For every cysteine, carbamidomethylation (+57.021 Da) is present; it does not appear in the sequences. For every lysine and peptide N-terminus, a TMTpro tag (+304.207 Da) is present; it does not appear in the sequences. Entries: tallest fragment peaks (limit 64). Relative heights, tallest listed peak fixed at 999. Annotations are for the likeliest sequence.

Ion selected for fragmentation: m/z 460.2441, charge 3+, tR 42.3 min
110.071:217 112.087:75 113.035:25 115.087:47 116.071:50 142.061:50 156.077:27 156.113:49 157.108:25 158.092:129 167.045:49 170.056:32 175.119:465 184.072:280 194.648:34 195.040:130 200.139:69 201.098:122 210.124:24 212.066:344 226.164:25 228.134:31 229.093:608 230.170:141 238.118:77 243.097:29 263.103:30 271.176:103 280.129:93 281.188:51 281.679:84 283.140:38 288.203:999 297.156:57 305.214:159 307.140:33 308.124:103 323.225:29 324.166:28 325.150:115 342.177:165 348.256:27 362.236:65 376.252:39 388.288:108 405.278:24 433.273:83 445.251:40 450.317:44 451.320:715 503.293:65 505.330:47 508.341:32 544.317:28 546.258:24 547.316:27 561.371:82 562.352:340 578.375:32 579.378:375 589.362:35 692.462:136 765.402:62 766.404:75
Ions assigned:
112.087,imm R-NH3
157.108,y(1)-H2O
158.092,y(1)-NH3
175.119,y(1)
305.214,cleaved tag
362.236,b(1)
405.278,a(2)
433.273,b(2)
445.251,y(4)
544.317,y(5)
547.316,b(3)
Call: GANQCVQAAR
Probability correct: 85%
Mods: only the fixed ones; Formula: C49[13C]7H96N18[15N]2O18S; Protein match: Ribokinase (RBKS, Q9H477); Location: 55-64; Stretches of unproven order: Q4-C5, Q7-A9

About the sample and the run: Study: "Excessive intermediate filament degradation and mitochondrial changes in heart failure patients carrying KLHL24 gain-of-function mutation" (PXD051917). Taxonomy: Homo sapiens. The protein sample was treated with trypsin for digestion. The mass spectrometer used was Orbitrap Exploris 480, with HCD as the fragmentation method.